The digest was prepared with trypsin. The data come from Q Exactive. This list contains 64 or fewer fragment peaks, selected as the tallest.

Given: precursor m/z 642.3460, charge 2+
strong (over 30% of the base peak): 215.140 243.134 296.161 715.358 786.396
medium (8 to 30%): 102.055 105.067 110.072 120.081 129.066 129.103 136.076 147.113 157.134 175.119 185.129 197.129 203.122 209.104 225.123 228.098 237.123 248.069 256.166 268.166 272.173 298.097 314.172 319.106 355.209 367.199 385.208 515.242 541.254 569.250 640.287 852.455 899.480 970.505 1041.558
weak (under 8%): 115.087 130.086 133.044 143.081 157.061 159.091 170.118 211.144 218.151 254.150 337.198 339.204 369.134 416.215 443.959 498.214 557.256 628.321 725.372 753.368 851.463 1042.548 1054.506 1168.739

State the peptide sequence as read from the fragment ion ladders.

Precursor: m/z 642.3460; charge: 2+; neutral mass: 1282.677 Da.

Stepping through the y ions from the C-terminus, beginning from water plus a proton (19.018):
y1 147.113: +128.095 = K
y2 218.151: +71.038 = A
y3 355.209: +137.058 = H
y4 515.242: +160.033 = C(+57.02)
y5 628.321: +113.079 = L/I
y6 715.358: +87.037 = S
y7 786.396: +71.038 = A
y8 899.480: +113.084 = L/I
y9 970.505: +71.025 = A
y10 1041.558: +71.053 = A
Subtracting the last y ion from MH+: 242.13 = maybe E + L/I, or K + N; order not shown

b fragments, read from the N-terminus, starting with one proton (1.007):
b2 243.134: +242.127 = maybe E + L/I, or K + N; order not shown
b3 314.172: +71.038 = A
b4 385.208: +71.036 = A

That gives {242.127}AALASLC[Carbamidomethyl]HAK; these steps do not settle the rest. Each L may be isoleucine.

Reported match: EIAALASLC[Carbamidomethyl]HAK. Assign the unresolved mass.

242.127 = EI (calculated 242.127)
Its calculated mass is 1282.670 Da, and the precursor gives 1282.677.

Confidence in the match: 0.99
Peak identities: 147.113 -> y1 | 218.151 -> y2 | 355.209 -> y3 | 515.242 -> y4 | 628.321 -> y5 | 715.358 -> y6 | 786.396 -> y7 | 899.480 -> y8 | 970.505 -> y9 | 1041.558 -> y10 | 243.134 -> b2 | 314.172 -> b3 | 385.208 -> b4 | 129.103 -> y1-H2O | 130.086 -> y1-NH3 | 337.198 -> y3-H2O | 498.214 -> y4-NH3 | 225.123 -> b2-H2O | 296.161 -> b3-H2O | 367.199 -> b4-H2O | 102.055 -> a1 | 215.140 -> a2 | 115.087 -> internal AA-CO | 143.081 -> internal AA | 157.134 -> internal IA-CO | 185.129 -> internal IA | 209.104 -> internal HA | 256.166 -> internal IAA | 298.097 -> internal C[Carbamidomethyl]H | 369.134 -> internal C[Carbamidomethyl]HA | 110.072 -> H immonium | 133.044 -> C(cam) immonium